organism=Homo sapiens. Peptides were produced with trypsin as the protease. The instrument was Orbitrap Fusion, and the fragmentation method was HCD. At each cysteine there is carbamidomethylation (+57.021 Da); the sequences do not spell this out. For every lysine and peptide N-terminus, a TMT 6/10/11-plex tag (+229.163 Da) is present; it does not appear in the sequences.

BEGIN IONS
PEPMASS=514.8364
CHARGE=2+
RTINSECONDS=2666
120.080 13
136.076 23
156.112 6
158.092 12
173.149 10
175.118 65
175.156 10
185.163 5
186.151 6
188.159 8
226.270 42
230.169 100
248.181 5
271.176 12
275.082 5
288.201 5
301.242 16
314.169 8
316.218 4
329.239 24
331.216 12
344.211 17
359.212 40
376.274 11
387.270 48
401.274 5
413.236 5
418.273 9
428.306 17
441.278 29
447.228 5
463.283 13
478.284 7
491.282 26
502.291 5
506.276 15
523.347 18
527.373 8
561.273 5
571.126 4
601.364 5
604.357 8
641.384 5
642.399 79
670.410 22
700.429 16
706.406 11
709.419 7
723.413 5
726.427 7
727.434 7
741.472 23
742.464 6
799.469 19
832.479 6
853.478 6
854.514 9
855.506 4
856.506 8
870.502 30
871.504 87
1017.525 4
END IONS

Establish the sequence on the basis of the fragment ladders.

From precursor m/z 514.8364 and charge 2+, the neutral mass comes to 1027.658 Da.

Stepping through the y ions from the C-terminus, beginning from water plus a proton (19.018):
y1 175.118: +156.100 = R
y2 288.201: +113.083 = L/I
y3 387.270: +99.069 = V
y4 502.291: +115.021 = D
y5 601.364: +99.073 = V
y6 700.429: +99.065 = V
Delta (MH+ - last y): 328.24 = V with the terminal +229.16

b ladder, starting at 1.007 for a proton, read from the N-terminus:
b1 329.239: +328.232 = V with the terminal +229.16
b2 428.306: +99.067 = V
b3 527.373: +99.067 = V
b4 642.399: +115.026 = D
b5 741.472: +99.073 = V
Remainder from the last b ion to MH+ minus water: 269.18 = a gap that could be L/I + R

matched_peptide = VVVDVLR; calculated_mass = 1027.659 Da. Telling L from I takes more than these masses.

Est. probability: 99%
Matched peaks:
y1-NH3: 158.092
y1: 175.118
cleaved tag: 230.169
y2-NH3: 271.176
y2: 288.201
a1: 301.242
int VVD: 314.169
b1: 329.239
y3: 387.270
int VVDV: 413.236
b2: 428.306
y4: 502.291
b3: 527.373
y5: 601.364
b4: 642.399
y6: 700.429
b5: 741.472